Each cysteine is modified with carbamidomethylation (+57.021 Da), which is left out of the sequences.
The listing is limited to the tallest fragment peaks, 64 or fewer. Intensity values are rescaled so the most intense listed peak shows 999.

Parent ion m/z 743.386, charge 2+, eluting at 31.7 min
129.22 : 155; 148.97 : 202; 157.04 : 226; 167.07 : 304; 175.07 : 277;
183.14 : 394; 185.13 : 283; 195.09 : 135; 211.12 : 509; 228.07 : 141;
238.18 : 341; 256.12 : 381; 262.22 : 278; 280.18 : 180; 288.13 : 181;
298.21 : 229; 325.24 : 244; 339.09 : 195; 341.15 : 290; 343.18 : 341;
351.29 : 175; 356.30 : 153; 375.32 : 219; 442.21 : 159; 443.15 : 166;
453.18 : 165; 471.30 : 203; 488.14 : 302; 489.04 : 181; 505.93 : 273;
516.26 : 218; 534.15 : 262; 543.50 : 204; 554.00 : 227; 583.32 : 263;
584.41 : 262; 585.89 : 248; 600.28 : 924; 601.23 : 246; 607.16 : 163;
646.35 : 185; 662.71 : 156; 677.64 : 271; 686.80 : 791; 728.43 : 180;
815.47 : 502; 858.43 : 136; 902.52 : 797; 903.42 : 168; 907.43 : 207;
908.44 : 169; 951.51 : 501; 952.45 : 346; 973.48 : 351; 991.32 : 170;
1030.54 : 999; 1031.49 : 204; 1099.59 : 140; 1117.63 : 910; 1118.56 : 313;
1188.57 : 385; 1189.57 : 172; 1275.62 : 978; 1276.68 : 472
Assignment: LPSASGASSQPQLSR
Estimated confidence: almost certain
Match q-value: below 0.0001; Observed mass: 1484.757 Da; Order not shown by the fragments: P11-Q12
Fragment matches: y1-18 = 157.04 | y1 = 175.07 | a2 = 183.14 | b2 = 211.12 | y2 = 262.22 | b3-18 = 280.18 | b3 = 298.21 | a4 = 341.15 | b4-18 = 351.29 | y3 = 375.32 | y5-17 = 583.32 | y12-18^2+ = 585.89 | y5 = 600.28 | y5 M+1 = 601.23 | y14^2+ = 686.80 | y6 = 728.43 | y7 = 815.47 | a10 = 858.43 | y8 = 902.52 | y8 M+1 = 903.42 | y9 = 973.48 | y10 = 1030.54 | y10 M+1 = 1031.49 | y11-18 = 1099.59 | y11 = 1117.63 | y11 M+1 = 1118.56 | y12 = 1188.57 | y12 M+1 = 1189.57 | y13 = 1275.62 | y13 M+1 = 1276.68

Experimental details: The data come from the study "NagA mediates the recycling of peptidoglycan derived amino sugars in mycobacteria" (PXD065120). The sample was sourced from Mycolicibacterium smegmatis. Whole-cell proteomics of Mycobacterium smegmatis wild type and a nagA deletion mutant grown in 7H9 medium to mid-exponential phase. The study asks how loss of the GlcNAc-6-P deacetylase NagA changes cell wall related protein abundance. Recorded for this sample: material: whole cells; medium: Middlebrook 7H9; time: mid-exponential phase (OD600 0.8); genotype: wild type. Digestion enzyme: trypsin. Instrument: Orbitrap Fusion. Fragment tolerance: 0.5 m/z.